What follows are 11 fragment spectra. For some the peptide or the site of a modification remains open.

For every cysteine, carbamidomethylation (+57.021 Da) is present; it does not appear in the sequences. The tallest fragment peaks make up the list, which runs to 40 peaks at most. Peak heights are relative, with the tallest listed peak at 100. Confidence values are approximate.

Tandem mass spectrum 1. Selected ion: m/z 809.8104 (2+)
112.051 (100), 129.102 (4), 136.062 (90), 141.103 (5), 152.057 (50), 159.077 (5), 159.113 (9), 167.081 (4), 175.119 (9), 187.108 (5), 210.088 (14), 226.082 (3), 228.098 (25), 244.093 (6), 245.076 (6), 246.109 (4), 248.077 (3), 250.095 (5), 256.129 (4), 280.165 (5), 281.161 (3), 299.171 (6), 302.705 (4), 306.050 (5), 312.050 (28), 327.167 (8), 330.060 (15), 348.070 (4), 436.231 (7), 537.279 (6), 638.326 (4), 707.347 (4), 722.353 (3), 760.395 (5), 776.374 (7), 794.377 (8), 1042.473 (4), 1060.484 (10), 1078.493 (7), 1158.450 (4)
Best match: ASSVS(+79.97)SQSS(+79.97)TTGGFR (confidence 50%); else ASSVSS(+79.97)QSS(+79.97)TTGGFR (confidence 20%); else ASSVS(+79.97)SQS(+79.97)STTGGFR (confidence 15%); else ASS(+79.97)VSSQSS(+79.97)TTGGFR (confidence 5%)
The peaks do not settle the modification site.
Organism: Neurospora crassa
Precursor neutral mass: 1617.606 Da
Labelled peaks (first sequence):
112.051 100 n/a
129.102 4 n/a
136.062 90 n/a
141.103 5 n/a
152.057 50 n/a
159.077 5 b2
159.113 9 n/a
167.081 4 n/a
175.119 9 y1
187.108 5 n/a
210.088 14 n/a
226.082 3 n/a
228.098 25 b3-H2O
244.093 6 n/a
245.076 6 n/a
246.109 4 b3
248.077 3 n/a
250.095 5 n/a
256.129 4 n/a
280.165 5 n/a
281.161 3 n/a
299.171 6 n/a
302.705 4 n/a
306.050 5 n/a
312.050 28 n/a
327.167 8 b4-H2O
330.060 15 n/a
348.070 4 n/a
436.231 7 y4
537.279 6 y5
638.326 4 y6
707.347 4 y7-H3PO4
722.353 3 n/a
760.395 5 n/a
776.374 7 n/a
794.377 8 y8-H3PO4
1042.473 4 n/a
1060.484 10 n/a
1078.493 7 n/a
1158.450 4 n/a

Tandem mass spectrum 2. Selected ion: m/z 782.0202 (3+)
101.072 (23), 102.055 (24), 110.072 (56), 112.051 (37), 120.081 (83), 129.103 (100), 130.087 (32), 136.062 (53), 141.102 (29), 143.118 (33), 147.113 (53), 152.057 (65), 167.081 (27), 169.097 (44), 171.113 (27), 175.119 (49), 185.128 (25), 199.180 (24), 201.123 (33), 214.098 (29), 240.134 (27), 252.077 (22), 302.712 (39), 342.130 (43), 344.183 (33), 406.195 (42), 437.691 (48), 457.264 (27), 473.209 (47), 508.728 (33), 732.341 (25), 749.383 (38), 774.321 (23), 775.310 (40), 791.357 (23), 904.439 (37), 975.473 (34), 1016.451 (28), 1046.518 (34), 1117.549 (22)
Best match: S(+79.97)M(+15.99)TNTGANVAALAAALQQESGDK (confidence 70%); else SM(+15.99)TNT(+79.97)GANVAALAAALQQESGDK (confidence 10%); else SM(+15.99)T(+79.97)NTGANVAALAAALQQESGDK (confidence 10%)
The peaks do not settle the modification site.
Organism: Neurospora crassa
Precursor neutral mass: 2343.039 Da
Labelled peaks (first sequence):
101.072 23 immonium Q
102.055 24 immonium E
110.072 56 n/a
112.051 37 n/a
120.081 83 n/a
129.103 100 y1-H2O
130.087 32 y1-NH3
136.062 53 n/a
141.102 29 n/a
143.118 33 n/a
147.113 53 y1
152.057 65 n/a
167.081 27 n/a
169.097 44 n/a
171.113 27 n/a
175.119 49 n/a
185.128 25 n/a
199.180 24 n/a
201.123 33 n/a
214.098 29 n/a
240.134 27 n/a
252.077 22 n/a
302.712 39 n/a
342.130 43 n/a
344.183 33 n/a
406.195 42 y4
437.691 48 n/a
457.264 27 n/a
473.209 47 n/a
508.728 33 n/a
732.341 25 n/a
749.383 38 n/a
774.321 23 y7-NH3
775.310 40 b8-H3PO4
791.357 23 y7
904.439 37 y8
975.473 34 y9
1016.451 28 b11-H3PO4
1046.518 34 y10
1117.549 22 y11

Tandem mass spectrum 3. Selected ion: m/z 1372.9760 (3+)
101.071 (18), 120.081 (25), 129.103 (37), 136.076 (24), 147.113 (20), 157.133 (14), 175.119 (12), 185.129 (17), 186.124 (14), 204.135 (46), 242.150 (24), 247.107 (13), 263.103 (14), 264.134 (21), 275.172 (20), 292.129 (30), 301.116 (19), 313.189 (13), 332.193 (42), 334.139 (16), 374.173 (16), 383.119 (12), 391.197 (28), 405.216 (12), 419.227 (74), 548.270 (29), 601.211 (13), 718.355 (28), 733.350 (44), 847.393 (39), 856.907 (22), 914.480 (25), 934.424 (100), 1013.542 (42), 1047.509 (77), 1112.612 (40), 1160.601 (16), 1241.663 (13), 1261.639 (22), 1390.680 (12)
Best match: FDALDRPVVVESDS(+79.97)EAIQYVAGGDLETILSNGQESGAGK (confidence 65%); else FDALDRPVVVES(+79.97)DSEAIQYVAGGDLETILSNGQESGAGK (confidence 35%)
The peaks do not settle the modification site.
Organism: Neurospora crassa
Precursor neutral mass: 4115.906 Da
Labelled peaks (first sequence):
101.071 18 immonium Q
120.081 25 immonium F
129.103 37 y1-H2O
136.076 24 immonium Y
147.113 20 y1
157.133 14 AL-CO internal
175.119 12 n/a
185.129 17 AL internal
186.124 14 y2-H2O
204.135 46 y2
242.150 24 IQ internal
247.107 13 n/a
263.103 14 b2
264.134 21 QY-CO internal
275.172 20 y3
292.129 30 QY internal
301.116 19 AGGD internal
313.189 13 AIQ internal
332.193 42 y4
334.139 16 b3
374.173 16 n/a
383.119 12 n/a
391.197 28 QYV internal
405.216 12 IQY internal
419.227 74 y5
548.270 29 y6
601.211 13 n/a
718.355 28 b6
733.350 44 y8
847.393 39 y9
856.907 22 b16-H3PO4++
914.480 25 b8
934.424 100 y10
1013.542 42 b9
1047.509 77 y11
1112.612 40 b10
1160.601 16 y12
1241.663 13 b11
1261.639 22 y13
1390.680 12 y14

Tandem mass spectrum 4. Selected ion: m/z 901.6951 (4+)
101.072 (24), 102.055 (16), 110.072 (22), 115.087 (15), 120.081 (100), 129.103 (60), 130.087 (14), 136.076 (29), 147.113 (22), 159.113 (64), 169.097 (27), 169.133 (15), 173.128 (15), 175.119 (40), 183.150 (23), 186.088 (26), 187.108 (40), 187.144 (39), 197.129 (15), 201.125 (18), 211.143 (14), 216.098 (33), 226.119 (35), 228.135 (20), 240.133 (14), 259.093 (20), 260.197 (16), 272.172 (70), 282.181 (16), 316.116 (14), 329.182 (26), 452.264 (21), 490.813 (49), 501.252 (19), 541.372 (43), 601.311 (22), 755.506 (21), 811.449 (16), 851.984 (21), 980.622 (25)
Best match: SVEGEEDIVDVTMGNTGSAKPTAS(+79.97)PAPQTLPALLK (confidence 20%); else SVEGEEDIVDVT(+79.97)MGNTGSAKPTASPAPQTLPALLK (confidence 15%); else SVEGEEDIVDVTMGNTGS(+79.97)AKPTASPAPQTLPALLK (confidence 10%); else SVEGEEDIVDVTMGNT(+79.97)GSAKPTASPAPQTLPALLK (confidence 10%); else another sequence or form (confidence 45%)
The peaks do not settle the modification site.
Precursor neutral mass: 3602.751 Da
Labelled peaks (first sequence):
101.072 24 immonium Q
102.055 16 immonium E
110.072 22 n/a
115.087 15 n/a
120.081 100 n/a
129.103 60 y1-H2O
130.087 14 y1-NH3
136.076 29 n/a
147.113 22 y1
159.113 64 a2
169.097 27 b2-H2O
169.133 15 n/a
173.128 15 n/a
175.119 40 n/a
183.150 23 n/a
186.088 26 n/a
187.108 40 b2
187.144 39 y3++
197.129 15 n/a
201.125 18 n/a
211.143 14 n/a
216.098 33 GSA internal
226.119 35 n/a
228.135 20 n/a
240.133 14 n/a
259.093 20 n/a
260.197 16 y2
272.172 70 n/a
282.181 16 LPA internal
316.116 14 EGE internal
329.182 26 n/a
452.264 21 n/a
490.813 49 y9++
501.252 19 n/a
541.372 43 y5
601.311 22 n/a
755.506 21 y7
811.449 16 n/a
851.984 21 n/a
980.622 25 y9

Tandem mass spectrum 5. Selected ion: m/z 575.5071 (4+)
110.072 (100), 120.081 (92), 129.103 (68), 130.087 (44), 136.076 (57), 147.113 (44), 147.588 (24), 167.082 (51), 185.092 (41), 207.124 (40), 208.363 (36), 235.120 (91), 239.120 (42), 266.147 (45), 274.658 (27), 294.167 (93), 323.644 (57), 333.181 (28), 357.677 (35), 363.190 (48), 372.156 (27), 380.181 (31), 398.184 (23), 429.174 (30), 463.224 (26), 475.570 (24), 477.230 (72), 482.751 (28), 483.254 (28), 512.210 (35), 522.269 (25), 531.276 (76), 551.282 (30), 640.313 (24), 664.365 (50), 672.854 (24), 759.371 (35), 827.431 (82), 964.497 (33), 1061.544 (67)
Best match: RHS(+79.97)NVS(+79.97)NPSVPHYLEQFK (confidence 99%)
Chemical formula: C95H145N29O34P2
Intensity explained: 79%
Bonds covered: 8 of 17
Organism: Neurospora crassa
Precursor neutral mass: 2297.999 Da
Labelled peaks:
110.072 100 immonium H
120.081 92 immonium F
129.103 68 y1-H2O
130.087 44 y1-NH3
136.076 57 immonium Y
147.113 44 y1
147.588 24 b2++
167.082 51 PS-H2O internal
185.092 41 PS internal
207.124 40 PH-CO internal
208.363 36 n/a
235.120 91 PH internal
239.120 42 b4-H3PO4++
266.147 45 n/a
274.658 27 n/a
294.167 93 b2
323.644 57 n/a
333.181 28 n/a
357.677 35 n/a
363.190 48 b3-H3PO4
372.156 27 b6-H3PO4++
380.181 31 n/a
398.184 23 PHY internal
429.174 30 b7-H3PO4++
463.224 26 n/a
475.570 24 n/a
477.230 72 b4-H3PO4
482.751 28 y7++
483.254 28 y7++ M+1
512.210 35 n/a
522.269 25 y8-H2O++
531.276 76 y8++
551.282 30 y4
640.313 24 PHYLE internal
664.365 50 y5
672.854 24 y11++
759.371 35 n/a
827.431 82 y6
964.497 33 y7
1061.544 67 y8

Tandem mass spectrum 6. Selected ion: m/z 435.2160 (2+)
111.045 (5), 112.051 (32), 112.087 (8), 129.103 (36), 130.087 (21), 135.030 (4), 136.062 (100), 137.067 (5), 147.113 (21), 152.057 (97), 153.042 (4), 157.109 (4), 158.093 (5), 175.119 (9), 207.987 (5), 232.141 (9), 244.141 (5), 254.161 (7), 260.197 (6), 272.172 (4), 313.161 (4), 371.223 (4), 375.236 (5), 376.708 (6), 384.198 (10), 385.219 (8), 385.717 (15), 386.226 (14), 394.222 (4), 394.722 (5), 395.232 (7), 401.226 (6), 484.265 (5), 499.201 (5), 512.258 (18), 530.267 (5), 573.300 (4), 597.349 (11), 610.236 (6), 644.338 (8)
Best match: RSS(+79.97)AQLK (confidence 90%); else RS(+79.97)SAQLK (confidence 10%)
The peaks do not settle the modification site.
Chemical formula: C32H61N12O14P
Intensity explained: 28%
Bonds covered: 3 of 6
Organism: Neurospora crassa
Precursor neutral mass: 868.417 Da
Labelled peaks (first sequence):
111.045 5 n/a
112.051 32 n/a
112.087 8 immonium R-NH3
129.103 36 y1-H2O
130.087 21 y1-NH3
135.030 4 n/a
136.062 100 n/a
137.067 5 n/a
147.113 21 y1
152.057 97 n/a
153.042 4 n/a
157.109 4 n/a
158.093 5 n/a
175.119 9 n/a
207.987 5 n/a
232.141 9 n/a
244.141 5 b2
254.161 7 n/a
260.197 6 y2
272.172 4 n/a
313.161 4 b3-H3PO4
371.223 4 y3-NH3
375.236 5 n/a
376.708 6 n/a
384.198 10 b4-H3PO4
385.219 8 n/a
385.717 15 n/a
386.226 14 prec-H3PO4++
394.222 4 n/a
394.722 5 n/a
395.232 7 n/a
401.226 6 n/a
484.265 5 n/a
499.201 5 n/a
512.258 18 b5-H3PO4
530.267 5 n/a
573.300 4 n/a
597.349 11 n/a
610.236 6 b5
644.338 8 n/a

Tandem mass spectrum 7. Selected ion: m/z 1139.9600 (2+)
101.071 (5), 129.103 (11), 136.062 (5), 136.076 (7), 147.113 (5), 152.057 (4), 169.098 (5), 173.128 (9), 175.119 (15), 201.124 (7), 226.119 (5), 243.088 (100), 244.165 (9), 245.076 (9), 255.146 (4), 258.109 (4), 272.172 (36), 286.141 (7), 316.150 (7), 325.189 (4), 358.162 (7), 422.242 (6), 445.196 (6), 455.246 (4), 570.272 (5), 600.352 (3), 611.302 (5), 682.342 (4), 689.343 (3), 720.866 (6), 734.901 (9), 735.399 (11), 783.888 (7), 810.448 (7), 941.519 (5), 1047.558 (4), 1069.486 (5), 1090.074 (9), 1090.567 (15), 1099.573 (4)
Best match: TVDELAAWQSS(+79.97)HSSFNS(+79.97)PR (confidence 30%); else TVDELAAWQSSHS(+79.97)SFNS(+79.97)PR (confidence 25%); else TVDELAAWQS(+79.97)SHSSFNS(+79.97)PR (confidence 25%); else TVDELAAWQSSHSS(+79.97)FNS(+79.97)PR (confidence 5%); else another sequence or form (confidence 15%)
The peaks do not settle the modification site.
Organism: Neurospora crassa
Precursor neutral mass: 2277.905 Da
Labelled peaks (first sequence):
101.071 5 immonium Q
129.103 11 n/a
136.062 5 n/a
136.076 7 n/a
147.113 5 n/a
152.057 4 n/a
169.098 5 n/a
173.128 9 a2
175.119 15 y1
201.124 7 b2
226.119 5 n/a
243.088 100 n/a
244.165 9 n/a
245.076 9 n/a
255.146 4 y2-NH3
258.109 4 n/a
272.172 36 y2
286.141 7 n/a
316.150 7 b3
325.189 4 n/a
358.162 7 DEL internal
422.242 6 n/a
445.196 6 b4
455.246 4 n/a
570.272 5 n/a
600.352 3 n/a
611.302 5 b6-H2O
682.342 4 b7-H2O
689.343 3 y6-H3PO4
720.866 6 n/a
734.901 9 n/a
735.399 11 n/a
783.888 7 n/a
810.448 7 n/a
941.519 5 n/a
1047.558 4 n/a
1069.486 5 n/a
1090.074 9 n/a
1090.567 15 n/a
1099.573 4 n/a

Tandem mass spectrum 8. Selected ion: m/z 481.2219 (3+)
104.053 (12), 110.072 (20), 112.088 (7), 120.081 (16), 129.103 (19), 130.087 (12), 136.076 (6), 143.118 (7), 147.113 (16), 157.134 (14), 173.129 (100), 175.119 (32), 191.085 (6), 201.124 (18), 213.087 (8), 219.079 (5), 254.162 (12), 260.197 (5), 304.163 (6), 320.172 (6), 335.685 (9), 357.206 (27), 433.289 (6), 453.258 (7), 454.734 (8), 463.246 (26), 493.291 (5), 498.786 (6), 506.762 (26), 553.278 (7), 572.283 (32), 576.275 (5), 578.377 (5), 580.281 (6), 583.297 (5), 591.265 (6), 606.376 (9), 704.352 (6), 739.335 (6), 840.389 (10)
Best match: ALS(+79.97)IHTGEGSSFR (confidence 85%); else another sequence or form (confidence 15%)
Chemical formula: C58H93N18O23P
Intensity explained: 21%
Bonds covered: 4 of 12
Organism: Neurospora crassa
Precursor neutral mass: 1440.644 Da
Labelled peaks:
104.053 12 n/a
110.072 20 immonium H
112.088 7 immonium R-NH3
120.081 16 immonium F
129.103 19 n/a
130.087 12 n/a
136.076 6 n/a
143.118 7 n/a
147.113 16 n/a
157.134 14 a2
173.129 100 n/a
175.119 32 y1
191.085 6 n/a
201.124 18 n/a
213.087 8 n/a
219.079 5 n/a
254.162 12 n/a
260.197 5 n/a
304.163 6 n/a
320.172 6 n/a
335.685 9 n/a
357.206 27 n/a
433.289 6 n/a
453.258 7 n/a
454.734 8 n/a
463.246 26 n/a
493.291 5 n/a
498.786 6 n/a
506.762 26 n/a
553.278 7 y5
572.283 32 n/a
576.275 5 n/a
578.377 5 n/a
580.281 6 y11-H3PO4++
583.297 5 n/a
591.265 6 n/a
606.376 9 n/a
704.352 6 n/a
739.335 6 y7
840.389 10 y8

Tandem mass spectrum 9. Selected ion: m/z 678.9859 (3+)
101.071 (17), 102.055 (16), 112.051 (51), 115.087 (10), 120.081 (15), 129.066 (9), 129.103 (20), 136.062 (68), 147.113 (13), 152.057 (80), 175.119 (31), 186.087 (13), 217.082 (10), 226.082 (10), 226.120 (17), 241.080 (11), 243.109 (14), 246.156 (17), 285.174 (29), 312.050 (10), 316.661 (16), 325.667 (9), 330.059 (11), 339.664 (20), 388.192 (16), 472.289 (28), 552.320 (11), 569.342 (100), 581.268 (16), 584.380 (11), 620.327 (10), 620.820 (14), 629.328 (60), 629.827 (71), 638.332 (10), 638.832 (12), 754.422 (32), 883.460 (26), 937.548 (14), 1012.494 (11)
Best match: QLTGTT(+79.97)VNQEEGQPPVTR (confidence 30%); else QLT(+79.97)GTTVNQEEGQPPVTR (confidence 30%); else QLTGT(+79.97)TVNQEEGQPPVTR (confidence 30%)
The peaks do not settle the modification site.
Organism: Neurospora crassa
Precursor neutral mass: 2033.936 Da
Labelled peaks (first sequence):
101.071 17 a1
102.055 16 immonium E
112.051 51 n/a
115.087 10 n/a
120.081 15 n/a
129.066 9 n/a
129.103 20 n/a
136.062 68 n/a
147.113 13 n/a
152.057 80 n/a
175.119 31 y1
186.087 13 n/a
217.082 10 n/a
226.082 10 n/a
226.120 17 n/a
241.080 11 n/a
243.109 14 n/a
246.156 17 n/a
285.174 29 y5++
312.050 10 n/a
316.661 16 n/a
325.667 9 n/a
330.059 11 n/a
339.664 20 n/a
388.192 16 n/a
472.289 28 y4
552.320 11 y5-NH3
569.342 100 y5
581.268 16 n/a
584.380 11 n/a
620.327 10 n/a
620.820 14 n/a
629.328 60 n/a
629.827 71 n/a
638.332 10 n/a
638.832 12 n/a
754.422 32 y7
883.460 26 y8
937.548 14 n/a
1012.494 11 y9

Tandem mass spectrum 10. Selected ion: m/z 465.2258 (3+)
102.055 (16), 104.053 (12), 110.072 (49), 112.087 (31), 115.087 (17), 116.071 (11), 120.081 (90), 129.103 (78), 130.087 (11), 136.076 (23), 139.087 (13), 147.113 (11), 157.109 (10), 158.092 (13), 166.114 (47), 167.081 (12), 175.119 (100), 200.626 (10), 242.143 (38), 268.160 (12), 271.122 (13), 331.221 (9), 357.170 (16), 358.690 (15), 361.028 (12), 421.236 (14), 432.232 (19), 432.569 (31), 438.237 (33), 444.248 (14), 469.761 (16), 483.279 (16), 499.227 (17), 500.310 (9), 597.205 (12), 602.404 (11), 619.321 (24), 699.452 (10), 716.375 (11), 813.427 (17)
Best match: RSRT(+79.97)PPPSPYR (confidence 85%); else another sequence or form (confidence 15%)
Chemical formula: C57H93N20O19P
Intensity explained: 37%
Bonds covered: 5 of 10
Organism: Neurospora crassa
Precursor neutral mass: 1392.656 Da
Labelled peaks:
102.055 16 n/a
104.053 12 n/a
110.072 49 n/a
112.087 31 immonium R-NH3
115.087 17 n/a
116.071 11 n/a
120.081 90 n/a
129.103 78 n/a
130.087 11 n/a
136.076 23 immonium Y
139.087 13 n/a
147.113 11 n/a
157.109 10 y1-H2O
158.092 13 y1-NH3
166.114 47 n/a
167.081 12 n/a
175.119 100 y1
200.626 10 b3++
242.143 38 b4-H3PO4++
268.160 12 n/a
271.122 13 n/a
331.221 9 n/a
357.170 16 n/a
358.690 15 y6++
361.028 12 n/a
421.236 14 n/a
432.232 19 n/a
432.569 31 prec-H3PO4+++
438.237 33 n/a
444.248 14 n/a
469.761 16 n/a
483.279 16 b4-H3PO4
499.227 17 n/a
500.310 9 n/a
597.205 12 n/a
602.404 11 n/a
619.321 24 y5
699.452 10 n/a
716.375 11 y6
813.427 17 y7

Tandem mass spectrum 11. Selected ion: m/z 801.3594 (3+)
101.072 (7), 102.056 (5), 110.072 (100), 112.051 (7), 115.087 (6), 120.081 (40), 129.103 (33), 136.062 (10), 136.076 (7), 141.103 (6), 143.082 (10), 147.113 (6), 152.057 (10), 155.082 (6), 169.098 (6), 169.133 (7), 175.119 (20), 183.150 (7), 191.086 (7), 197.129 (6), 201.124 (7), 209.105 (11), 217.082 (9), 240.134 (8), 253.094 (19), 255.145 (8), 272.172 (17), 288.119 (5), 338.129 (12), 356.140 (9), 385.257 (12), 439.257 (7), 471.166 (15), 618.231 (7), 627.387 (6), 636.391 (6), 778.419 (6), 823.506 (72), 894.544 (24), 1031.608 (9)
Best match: SMHDFMS(+79.97)PTEQHAPVLEIPR (confidence 85%); else SMHDFMSPT(+79.97)EQHAPVLEIPR (confidence 15%)
The peaks do not settle the modification site.
Chemical formula: C101H157N28O34PS2
Intensity explained: 76%
Bonds covered: 10 of 19
Organism: Neurospora crassa
Precursor neutral mass: 2401.056 Da
Labelled peaks (first sequence):
101.072 7 immonium Q
102.056 5 immonium E
110.072 100 immonium H
112.051 7 n/a
115.087 6 n/a
120.081 40 immonium F
129.103 33 n/a
136.062 10 n/a
136.076 7 n/a
141.103 6 AP-CO internal
143.082 10 n/a
147.113 6 n/a
152.057 10 n/a
155.082 6 n/a
169.098 6 AP internal
169.133 7 PV-CO internal
175.119 20 y1
183.150 7 n/a
191.086 7 a2
197.129 6 PV internal
201.124 7 n/a
209.105 11 HA internal
217.082 9 n/a
240.134 8 n/a
253.094 19 HD internal
255.145 8 y2-NH3
272.172 17 y2
288.119 5 n/a
338.129 12 b3-H2O
356.140 9 b3
385.257 12 y3
439.257 7 y8-NH3++
471.166 15 b4
618.231 7 b5
627.387 6 y5
636.391 6 n/a
778.419 6 y14-H3PO4++
823.506 72 y7
894.544 24 y8
1031.608 9 y9

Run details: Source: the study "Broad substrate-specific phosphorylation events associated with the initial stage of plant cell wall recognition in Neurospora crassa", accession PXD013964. Organism of origin: Neurospora crassa. Protease used: trypsin. The mass spectrometer was Q Exactive.